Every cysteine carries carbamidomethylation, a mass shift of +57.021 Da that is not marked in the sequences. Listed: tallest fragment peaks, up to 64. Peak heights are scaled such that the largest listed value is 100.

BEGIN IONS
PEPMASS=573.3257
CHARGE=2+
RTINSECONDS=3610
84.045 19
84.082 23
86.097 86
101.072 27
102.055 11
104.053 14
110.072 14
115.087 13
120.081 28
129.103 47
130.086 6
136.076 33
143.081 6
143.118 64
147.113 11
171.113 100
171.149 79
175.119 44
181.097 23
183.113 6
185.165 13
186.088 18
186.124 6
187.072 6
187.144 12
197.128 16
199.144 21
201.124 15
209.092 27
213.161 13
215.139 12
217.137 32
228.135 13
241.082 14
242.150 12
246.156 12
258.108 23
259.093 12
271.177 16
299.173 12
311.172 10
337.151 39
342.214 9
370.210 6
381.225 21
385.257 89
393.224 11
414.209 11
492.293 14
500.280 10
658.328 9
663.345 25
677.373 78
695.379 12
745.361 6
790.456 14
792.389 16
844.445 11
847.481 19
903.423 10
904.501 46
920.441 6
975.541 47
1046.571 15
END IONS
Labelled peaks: 84.05 is imm(Q-NH3), 86.10 is imm(L/I), 101.07 is imm(Q), 115.09 is internal-AA-CO, 120.08 is imm(F), 143.08 is internal-AA, 143.12 is a2, 171.11 is b2, 175.12 is y1, 186.09 is internal-GQ, 228.14 is internal-QV, 242.15 is b3, 246.16 is y2, 271.18 is a4, 299.17 is b4, 393.22 is y3, 492.29 is y4, 677.37 is y6, 790.46 is y7, 847.48 is y8, 904.50 is y9, 975.54 is y10, 1046.57 is y11
Candidate sequences:
- VAAGGLGQVFAR (very high)
Mods: none; Calculated monoisotopic mass: 1144.6353 Da; Bond coverage: 10 of 11; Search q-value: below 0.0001; Protein match: YjiS-like domain-containing protein (Pden_4947, A1BBW3); Residues: 11-22; Organism: Paracoccus denitrificans

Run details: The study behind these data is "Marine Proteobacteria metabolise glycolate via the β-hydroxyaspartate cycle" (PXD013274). In terms of species, the sample is from Paracoccus denitrificans PD1222. The sample: strain: PD1222; material: cells; time: mid-exponential phase; extract: SDS lysate, tryptic peptides (SP3). Protease used: trypsin. Measurements were performed with Q Exactive as the instrument.